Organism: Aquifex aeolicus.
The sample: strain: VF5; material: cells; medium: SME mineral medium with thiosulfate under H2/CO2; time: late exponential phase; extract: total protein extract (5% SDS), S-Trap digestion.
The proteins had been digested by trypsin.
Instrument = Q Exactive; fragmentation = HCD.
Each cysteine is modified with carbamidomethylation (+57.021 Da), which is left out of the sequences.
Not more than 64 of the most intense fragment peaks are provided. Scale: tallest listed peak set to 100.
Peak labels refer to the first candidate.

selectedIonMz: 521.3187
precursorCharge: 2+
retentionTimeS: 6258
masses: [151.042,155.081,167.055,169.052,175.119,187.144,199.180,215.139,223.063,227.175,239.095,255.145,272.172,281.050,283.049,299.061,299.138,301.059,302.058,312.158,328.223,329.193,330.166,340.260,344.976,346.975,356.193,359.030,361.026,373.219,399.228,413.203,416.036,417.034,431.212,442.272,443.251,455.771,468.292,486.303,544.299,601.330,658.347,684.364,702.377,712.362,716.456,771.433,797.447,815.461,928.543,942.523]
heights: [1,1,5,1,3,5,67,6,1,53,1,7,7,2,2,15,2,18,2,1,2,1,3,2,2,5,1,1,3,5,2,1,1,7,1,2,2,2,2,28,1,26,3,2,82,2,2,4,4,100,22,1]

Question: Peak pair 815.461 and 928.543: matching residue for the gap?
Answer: It works out to 113.082, which fits leucine or isoleucine (L/I) (residue mass 113.084).

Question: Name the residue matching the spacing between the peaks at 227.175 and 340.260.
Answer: Between the peaks lies a gap of 113.085, matching leucine or isoleucine (L/I), for which the residue mass is 113.084.

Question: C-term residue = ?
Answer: Residue: arginine (R).

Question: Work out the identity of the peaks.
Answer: 175.119: y1 +R, 272.172: y2 +P, 373.219: y3 +T, 486.303: y4 +L, 601.330: y5 +D, 702.377: y6 +T, 815.461: y7 +I, 928.543: y8 +L, 227.175: b2 +IL, 340.260: b3 +I, 255.145: y2-NH3, 356.193: y3-NH3, 468.292: y4-H2O, 684.364: y6-H2O, 797.447: y7-H2O, 399.228: y7-H2O(2+), 455.771: y8-H2O(2+), 199.180: a2, 187.144: internal-IT-CO, 215.139: internal-IT, 312.158: internal-ITD-H2O, 328.223: internal-LIT, 330.166: internal-ITD, 431.212: internal-TDLT, 443.251: internal-LITD

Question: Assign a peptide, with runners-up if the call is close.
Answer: ILITDLTPR 0.99